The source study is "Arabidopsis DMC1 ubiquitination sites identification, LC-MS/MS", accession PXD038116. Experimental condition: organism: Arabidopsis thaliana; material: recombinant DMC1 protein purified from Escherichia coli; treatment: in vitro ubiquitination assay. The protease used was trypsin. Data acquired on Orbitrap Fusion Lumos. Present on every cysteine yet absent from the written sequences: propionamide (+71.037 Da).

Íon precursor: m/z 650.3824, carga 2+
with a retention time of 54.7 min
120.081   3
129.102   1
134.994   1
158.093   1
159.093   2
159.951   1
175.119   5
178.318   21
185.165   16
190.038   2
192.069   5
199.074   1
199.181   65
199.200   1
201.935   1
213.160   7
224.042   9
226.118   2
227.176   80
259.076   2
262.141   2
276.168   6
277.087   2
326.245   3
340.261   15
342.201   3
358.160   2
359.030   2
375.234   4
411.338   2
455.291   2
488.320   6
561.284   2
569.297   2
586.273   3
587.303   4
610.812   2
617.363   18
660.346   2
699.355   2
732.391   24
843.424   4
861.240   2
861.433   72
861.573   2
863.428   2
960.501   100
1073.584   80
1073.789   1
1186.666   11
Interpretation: ILIVEDELVTR (0.99)
Modified residues: none | Molecular formula: C58H102N14O19 | Calculated mass: 1298.7446 Da | Precursor error: +4.4 ppm | Backbone bonds with an ion: 10 of 10 | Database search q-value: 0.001 | Termini: one end was not made by the enzyme | Order taken from the database: none
Fragment matches:
120.081   3 "unknown"
129.102   1 "unknown"
134.994   1 "unknown"
158.093   1 "y1-NH3+"
159.093   2 "unknown"
159.951   1 "unknown"
175.119   5 "y1+"
178.318   21 "unknown"
185.165   16 "int. IV-CO"
190.038   2 "unknown"
192.069   5 "unknown"
199.074   1 "unknown"
199.181   65 "a2+"
199.200   1 "unknown"
201.935   1 "unknown"
213.160   7 "int. IV"
224.042   9 "unknown"
226.118   2 "unknown"
227.176   80 "b2+"
259.076   2 "unknown"
262.141   2 "unknown"
276.168   6 "y2+"
277.087   2 "unknown"
326.245   3 "int. LIV"
340.261   15 "b3+"
342.201   3 "int. IVE"
358.160   2 "int. DEL"
359.030   2 "unknown"
375.234   4 "y3+"
411.338   2 "unknown"
455.291   2 "int. LIVE"
488.320   6 "y4+"
561.284   2 "unknown"
569.297   2 "unknown"
586.273   3 "unknown"
587.303   4 "unknown"
610.812   2 "unknown"
617.363   18 "y5+"
660.346   2 "unknown"
699.355   2 "unknown"
732.391   24 "y6+"
843.424   4 "y7-H2O+"
861.240   2 "unknown"
861.433   72 "y7+"
861.573   2 "unknown"
863.428   2 "unknown"
960.501   100 "y8+"
1073.584   80 "y9+"
1073.789   1 "unknown"
1186.666   11 "y10+"